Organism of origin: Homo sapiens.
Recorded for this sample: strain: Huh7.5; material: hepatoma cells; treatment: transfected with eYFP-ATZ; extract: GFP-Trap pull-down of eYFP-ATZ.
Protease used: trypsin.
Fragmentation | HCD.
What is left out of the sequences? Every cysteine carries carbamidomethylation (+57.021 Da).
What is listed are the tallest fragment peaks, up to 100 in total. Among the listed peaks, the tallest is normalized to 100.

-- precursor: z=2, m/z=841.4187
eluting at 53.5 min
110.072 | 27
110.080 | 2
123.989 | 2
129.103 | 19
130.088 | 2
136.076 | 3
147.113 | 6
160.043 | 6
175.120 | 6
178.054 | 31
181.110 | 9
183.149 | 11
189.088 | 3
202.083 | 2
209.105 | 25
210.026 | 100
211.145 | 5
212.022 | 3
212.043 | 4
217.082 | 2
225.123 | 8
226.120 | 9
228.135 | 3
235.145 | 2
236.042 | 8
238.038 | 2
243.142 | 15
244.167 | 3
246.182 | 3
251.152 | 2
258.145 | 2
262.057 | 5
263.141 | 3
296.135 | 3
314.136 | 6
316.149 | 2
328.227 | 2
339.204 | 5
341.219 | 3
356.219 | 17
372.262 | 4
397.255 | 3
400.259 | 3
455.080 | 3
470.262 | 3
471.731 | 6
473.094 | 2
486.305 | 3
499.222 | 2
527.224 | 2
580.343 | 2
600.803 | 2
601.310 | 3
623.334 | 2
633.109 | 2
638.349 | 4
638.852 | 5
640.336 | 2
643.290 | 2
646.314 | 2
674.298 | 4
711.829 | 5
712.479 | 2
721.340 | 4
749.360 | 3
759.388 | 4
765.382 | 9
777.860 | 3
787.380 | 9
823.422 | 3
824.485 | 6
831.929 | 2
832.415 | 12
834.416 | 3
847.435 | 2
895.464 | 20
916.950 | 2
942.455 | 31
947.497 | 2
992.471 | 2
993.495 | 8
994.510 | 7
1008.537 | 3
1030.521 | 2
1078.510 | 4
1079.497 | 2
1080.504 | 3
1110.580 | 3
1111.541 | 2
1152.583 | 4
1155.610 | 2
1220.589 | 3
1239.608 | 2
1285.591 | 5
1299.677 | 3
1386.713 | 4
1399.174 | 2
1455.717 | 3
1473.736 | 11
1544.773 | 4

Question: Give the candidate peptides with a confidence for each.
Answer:
1. HASSGSFLPSANEHLK (99%)

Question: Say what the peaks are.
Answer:
  147.113 y1+
  397.255 y3+
  640.336 y5+
  895.464 y8+
  1008.537 y9+
  1155.610 y10+
  1299.677 y12+
  1386.713 y13+
  1473.736 y14+
  1544.773 y15+
  209.105 b2+
  296.135 b3+
  527.224 b6+
  674.298 b7+
  787.380 b8+
  1285.591 b13+
  643.290 b13++
  711.829 b14++
  129.103 y1-H2O+
  130.088 y1-NH3+
  1455.717 y14-H2O+
  181.110 a2+
  832.415 p-H2O++
  110.072 immonium H